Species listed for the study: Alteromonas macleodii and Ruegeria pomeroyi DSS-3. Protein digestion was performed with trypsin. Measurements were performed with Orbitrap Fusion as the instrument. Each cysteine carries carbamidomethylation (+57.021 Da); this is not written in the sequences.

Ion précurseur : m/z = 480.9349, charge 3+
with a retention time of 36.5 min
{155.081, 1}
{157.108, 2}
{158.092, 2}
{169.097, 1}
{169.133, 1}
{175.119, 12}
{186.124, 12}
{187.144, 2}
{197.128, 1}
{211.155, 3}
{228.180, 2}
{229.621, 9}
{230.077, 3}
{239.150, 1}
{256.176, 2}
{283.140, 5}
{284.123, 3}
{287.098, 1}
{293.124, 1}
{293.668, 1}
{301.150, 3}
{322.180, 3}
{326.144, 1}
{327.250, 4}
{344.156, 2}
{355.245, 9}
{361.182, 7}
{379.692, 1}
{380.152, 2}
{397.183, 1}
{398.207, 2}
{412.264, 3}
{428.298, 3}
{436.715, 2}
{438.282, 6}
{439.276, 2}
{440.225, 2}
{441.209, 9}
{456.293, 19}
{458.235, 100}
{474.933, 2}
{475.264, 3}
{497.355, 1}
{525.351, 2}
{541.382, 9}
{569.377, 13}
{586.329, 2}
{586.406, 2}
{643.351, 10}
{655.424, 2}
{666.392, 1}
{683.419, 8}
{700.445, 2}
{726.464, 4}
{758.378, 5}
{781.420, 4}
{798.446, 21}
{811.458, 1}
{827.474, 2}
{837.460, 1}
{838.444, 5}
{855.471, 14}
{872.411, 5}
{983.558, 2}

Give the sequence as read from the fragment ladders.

The neutral mass calculated from the precursor m/z 480.9349 and charge 3+ is 1439.783 Da.

The y ladder begins at 19.018 (water plus a proton) and is read from the C-terminus:
y1 175.119: +156.101 = R
y ion 361.182: +186.063 = a gap consistent with W, or A + D, or E + G
y ion 458.235: +97.053 = P
y ion 586.329: +128.094 = K
y ion 643.351: +57.022 = G
y ion 758.378: +115.027 = D
Intact peptide (MH+) less the final y ion: 682.41 = a gap, not read here

b series read N-terminus first; origin at a proton (1.007):
b2 256.176: +255.169 = a gap consistent with R + V
b3 355.245: +99.069 = V
b4 456.293: +101.048 = T
b5 569.377: +113.084 = L/I
b6 683.419: +114.042 = N
b7 798.446: +115.027 = D
b8 855.471: +57.025 = G
b9 983.558: +128.087 = K

That gives [255.169 Da]VTLNDGKP[186.063 Da]R; these steps do not settle the rest. Any L could be I.

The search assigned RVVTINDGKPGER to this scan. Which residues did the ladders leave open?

RV accounts for the 255.169 gap (calc. 255.170).
GE accounts for the 186.063 gap (calc. 186.064).
The whole peptide comes to 1439.784 Da, against 1439.783 measured.

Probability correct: 99%
Ions assigned:
internal-PG: 155.081
y1-18: 157.108
y1-17: 158.092
y1: 175.119
internal-GK: 186.124
a2: 228.180
y4^2: 229.621
internal-ND: 230.077
b2-17: 239.150
b2: 256.176
internal-PGE: 284.123
internal-NDG: 287.098
y5^2: 293.668
internal-DGK: 301.150
y6^2: 322.180
a3: 327.250
y3-17: 344.156
b3: 355.245
y3: 361.182
y7^2: 379.692
a4: 428.298
y8^2: 436.715
b4-18: 438.282
y4-18: 440.225
y4-17: 441.209
b4: 456.293
y4: 458.235
precursor-18^3: 474.933
precursor-17^3: 475.264
a5: 541.382
b5: 569.377
y5: 586.329
y6: 643.351
a6: 655.424
b6-17: 666.392
b6: 683.419
y7: 758.378
b7-17: 781.420
b7: 798.446
a8: 827.474
b8-18: 837.460
b8-17: 838.444
b8: 855.471
b9: 983.558